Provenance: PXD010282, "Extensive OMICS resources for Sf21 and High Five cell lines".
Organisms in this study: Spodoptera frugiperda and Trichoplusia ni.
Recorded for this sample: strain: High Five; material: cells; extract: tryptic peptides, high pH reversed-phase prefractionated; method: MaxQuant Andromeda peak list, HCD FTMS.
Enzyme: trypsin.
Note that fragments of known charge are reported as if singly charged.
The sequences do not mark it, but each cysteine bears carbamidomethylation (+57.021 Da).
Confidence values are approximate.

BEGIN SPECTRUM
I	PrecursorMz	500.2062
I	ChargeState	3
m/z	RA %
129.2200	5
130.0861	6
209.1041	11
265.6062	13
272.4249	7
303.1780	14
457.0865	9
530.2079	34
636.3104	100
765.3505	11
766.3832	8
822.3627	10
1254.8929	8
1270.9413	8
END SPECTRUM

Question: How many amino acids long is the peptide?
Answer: Its length is 13 residues.

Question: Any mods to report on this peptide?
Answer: Yes, this peptide carries oxidation on M5 and oxidation on M6.

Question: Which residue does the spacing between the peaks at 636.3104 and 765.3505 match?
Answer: Taking the difference yields 129.0401, in agreement with glutamate (E), residue mass 129.0426.

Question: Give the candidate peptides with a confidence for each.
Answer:
- AHSSM[+15.9949]M[+15.9949]GEGFEQR [99%]

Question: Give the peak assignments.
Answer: 209.1041 is b2, 265.6062 is b5²⁺, 303.1780 is y2, 530.2079 is b5, 636.3104 is y5, 765.3505 is y6, 822.3627 is y7

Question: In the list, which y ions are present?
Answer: y2, y5, y6 and y7.

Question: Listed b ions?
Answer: b2 and b5.

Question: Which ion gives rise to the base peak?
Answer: For m/z 636.3104, the assignment is y5: the last 5 residues (GFEQR), charge 1+.